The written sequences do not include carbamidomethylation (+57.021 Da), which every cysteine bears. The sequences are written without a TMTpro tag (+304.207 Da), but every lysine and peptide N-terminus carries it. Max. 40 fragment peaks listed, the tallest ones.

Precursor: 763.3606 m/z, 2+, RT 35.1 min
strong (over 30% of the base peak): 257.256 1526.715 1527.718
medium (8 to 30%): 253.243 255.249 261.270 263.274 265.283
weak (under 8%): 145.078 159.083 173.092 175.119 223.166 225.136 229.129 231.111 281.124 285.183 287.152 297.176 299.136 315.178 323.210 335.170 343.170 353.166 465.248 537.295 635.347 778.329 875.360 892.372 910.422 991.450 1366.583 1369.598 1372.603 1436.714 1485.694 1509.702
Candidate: CAVNCAGEQGR
Posterior probability: 90%
PTMs: only the fixed ones; Precursor error: -2.1 ppm; Bonds covered: 3 of 10; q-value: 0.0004; Protein match: Tubulin-specific chaperone E (Tbce, A0A8C2MZP0); Measured neutral mass: 1524.707 Da; Order taken from the database: A2-V3, N4-G10
Ion assignments: 175.119 [y1], 465.248 [b1], 635.347 [b3], 343.170 [y3-NH3]

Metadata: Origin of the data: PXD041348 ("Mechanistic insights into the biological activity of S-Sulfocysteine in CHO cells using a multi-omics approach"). The sample analysed here came from Cricetulus griseus. Experimental condition: run type: fraction series; strain: CHO-K1 GS; material: cells; extract: tryptic peptides, high pH reversed-phase fraction; fraction: fraction 1. Proteins were cut into peptides with trypsin. Source instrument: timsTOF Pro.